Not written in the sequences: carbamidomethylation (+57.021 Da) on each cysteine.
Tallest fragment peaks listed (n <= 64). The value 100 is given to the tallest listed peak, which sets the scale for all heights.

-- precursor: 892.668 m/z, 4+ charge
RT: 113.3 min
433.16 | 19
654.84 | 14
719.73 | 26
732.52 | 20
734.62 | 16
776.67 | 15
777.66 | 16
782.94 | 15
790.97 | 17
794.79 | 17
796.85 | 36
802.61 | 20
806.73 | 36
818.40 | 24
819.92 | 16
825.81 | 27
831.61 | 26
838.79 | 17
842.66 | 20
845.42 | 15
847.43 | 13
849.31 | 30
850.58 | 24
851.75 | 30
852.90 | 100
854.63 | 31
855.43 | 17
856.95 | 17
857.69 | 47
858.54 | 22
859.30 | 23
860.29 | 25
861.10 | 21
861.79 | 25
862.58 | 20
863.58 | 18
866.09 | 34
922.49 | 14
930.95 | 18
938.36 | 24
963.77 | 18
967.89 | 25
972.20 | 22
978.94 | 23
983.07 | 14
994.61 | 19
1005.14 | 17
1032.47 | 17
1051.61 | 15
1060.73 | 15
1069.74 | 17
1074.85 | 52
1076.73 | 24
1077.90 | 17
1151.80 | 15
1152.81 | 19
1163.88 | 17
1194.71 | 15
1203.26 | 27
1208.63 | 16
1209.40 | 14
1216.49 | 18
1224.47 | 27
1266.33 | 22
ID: LFVDSCVAALSPDGDSSPHYAIIDFNGCLVDGR - 90%
Mods: only the fixed ones | Chemical formula: C155H235N41O52S2 | Calculated mass: 3566.6446 Da | Explained intensity: 7% | Source protein: Zona pellucida sperm-binding protein 3 (ZP3, P79762) | Protein positions: 224-256 | Taxon: Gallus gallus
Peak identities: 1203.26 (y22(2+)) | 1076.73 (b10) | 1208.63 (b23(2+)) | 1266.33 (b24(2+)) | 1077.90 (b10 M+1)

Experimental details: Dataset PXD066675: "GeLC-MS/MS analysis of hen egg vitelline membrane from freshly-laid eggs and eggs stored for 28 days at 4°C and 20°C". The sample was obtained from Gallus gallus. The sample: strain: Lohmann Tradition laying hens; material: egg vitelline membrane; time: 28 days storage; treatment: storage at 4 °C. Digest: trypsin. Data were collected on LTQ Orbitrap Velos. Low-resolution MS/MS; allow 0.5 m/z on fragment masses.